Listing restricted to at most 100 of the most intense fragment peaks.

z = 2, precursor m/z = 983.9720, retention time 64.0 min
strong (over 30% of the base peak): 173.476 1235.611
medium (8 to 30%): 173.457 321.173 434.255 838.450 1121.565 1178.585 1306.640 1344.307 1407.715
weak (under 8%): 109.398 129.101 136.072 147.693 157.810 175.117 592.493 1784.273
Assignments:
| m/z | ion |
|---|---|
| 321.173 | y3 +SSK |
| 434.255 | y4 +L |
| 838.450 | y8 |
| 1121.565 | y11 +PAD |
| 1178.585 | y12 +G |
| 1235.611 | y13 +G |
| 1306.640 | y14 +A |
| 1407.715 | y15 +T |
| 129.101 | y1-H2O |
Top hit: AGADGSTTAGGPADGFTVLSSK [probable, 90%]
Mods: none | Calculated monoisotopic mass: 1965.9280 Da | Mass error: +0.8 ppm | Precursor neutral mass: 1965.929 Da

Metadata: The biological material was derived from Labeo rohita. The sample: material: intestine tissue; treatment: vehicle (PBS injection); time: 48 hours post infection. The enzyme used for digestion was trypsin. Instrument used: Orbitrap Fusion. Fragmentation used: HCD.